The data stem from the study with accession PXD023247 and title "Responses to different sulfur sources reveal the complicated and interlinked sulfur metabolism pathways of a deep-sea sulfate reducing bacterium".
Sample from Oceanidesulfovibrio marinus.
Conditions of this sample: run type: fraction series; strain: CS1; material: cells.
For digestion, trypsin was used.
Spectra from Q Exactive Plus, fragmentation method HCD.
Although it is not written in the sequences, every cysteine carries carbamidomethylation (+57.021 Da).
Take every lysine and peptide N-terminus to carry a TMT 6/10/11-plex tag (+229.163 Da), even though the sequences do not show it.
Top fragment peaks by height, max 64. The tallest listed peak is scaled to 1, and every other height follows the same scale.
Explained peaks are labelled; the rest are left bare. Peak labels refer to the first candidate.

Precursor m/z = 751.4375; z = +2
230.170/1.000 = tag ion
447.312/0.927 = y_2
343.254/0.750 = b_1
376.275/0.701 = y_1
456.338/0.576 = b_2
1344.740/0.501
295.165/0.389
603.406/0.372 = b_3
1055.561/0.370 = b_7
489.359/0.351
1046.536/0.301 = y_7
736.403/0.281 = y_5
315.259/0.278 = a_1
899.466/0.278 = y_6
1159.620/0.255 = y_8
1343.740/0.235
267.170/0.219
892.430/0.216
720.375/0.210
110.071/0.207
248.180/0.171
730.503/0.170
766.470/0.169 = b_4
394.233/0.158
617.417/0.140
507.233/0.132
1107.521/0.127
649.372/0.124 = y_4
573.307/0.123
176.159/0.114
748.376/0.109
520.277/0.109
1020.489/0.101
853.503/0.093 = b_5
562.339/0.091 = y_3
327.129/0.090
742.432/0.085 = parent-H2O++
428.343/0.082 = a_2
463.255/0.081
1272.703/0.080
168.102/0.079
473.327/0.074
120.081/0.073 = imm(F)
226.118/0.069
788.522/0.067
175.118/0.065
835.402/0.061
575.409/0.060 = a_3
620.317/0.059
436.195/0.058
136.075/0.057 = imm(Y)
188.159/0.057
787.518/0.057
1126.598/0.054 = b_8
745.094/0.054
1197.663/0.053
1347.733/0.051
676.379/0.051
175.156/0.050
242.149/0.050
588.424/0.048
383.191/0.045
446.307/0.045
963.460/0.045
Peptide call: LLFYSSDAK 0.99
Molecular formula: C65[13C]8H114N12[15N]2O19 | Theoretical neutral mass: 1500.8594 Da | Mass error: +0.7 ppm | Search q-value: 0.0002 | Precursor neutral mass: 1500.860 Da | Order not fixed by the main ion series: none